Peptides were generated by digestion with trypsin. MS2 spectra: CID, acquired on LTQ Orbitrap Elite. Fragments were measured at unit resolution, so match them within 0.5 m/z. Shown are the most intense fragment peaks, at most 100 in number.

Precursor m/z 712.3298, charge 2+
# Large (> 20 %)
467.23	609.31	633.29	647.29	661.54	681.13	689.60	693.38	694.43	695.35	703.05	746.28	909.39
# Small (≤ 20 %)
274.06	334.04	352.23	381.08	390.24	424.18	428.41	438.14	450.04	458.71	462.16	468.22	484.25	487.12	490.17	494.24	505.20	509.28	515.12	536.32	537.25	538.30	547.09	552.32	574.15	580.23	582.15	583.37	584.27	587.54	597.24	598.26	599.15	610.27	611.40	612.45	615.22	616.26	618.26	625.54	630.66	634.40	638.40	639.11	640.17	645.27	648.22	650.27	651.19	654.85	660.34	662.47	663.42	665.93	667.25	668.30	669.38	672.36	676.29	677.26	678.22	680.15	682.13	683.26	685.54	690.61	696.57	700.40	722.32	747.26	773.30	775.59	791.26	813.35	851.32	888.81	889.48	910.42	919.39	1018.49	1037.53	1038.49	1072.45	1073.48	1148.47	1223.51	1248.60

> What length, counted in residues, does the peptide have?
11 residues.

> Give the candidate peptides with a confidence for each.
1. STYYYLQDNTR | 99%

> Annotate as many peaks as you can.
334.04 [b3-H2O], 352.23 [b3], 390.24 [y3], 505.20 [y4], 515.12 [b4], 615.22 [y5-H2O], 616.26 [y5-NH3], 618.26 [y9++], 633.29 [y5], 634.40 [y5 iso1], 650.27 [a5], 678.22 [b5], 703.05 [parent-H2O++], 746.28 [y6], 747.26 [y6 iso1], 773.30 [b6-H2O], 791.26 [b6], 909.39 [y7], 910.42 [y7 iso1], 919.39 [b7], 1072.45 [y8], 1073.48 [y8 iso1], 1148.47 [b9]

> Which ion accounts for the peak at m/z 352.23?
Ion: b3. m/z: 352.23. Corresponds to the first 3 residues (STY), charge 1+.

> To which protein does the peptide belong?
Neutral metalloproteinase (HNR31_000623, A0A7V9Z4I5), residues 259 to 269.

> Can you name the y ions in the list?
y3, y4, y5, y6, y7, y8 and y9.

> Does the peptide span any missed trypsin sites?
Zero missed sites.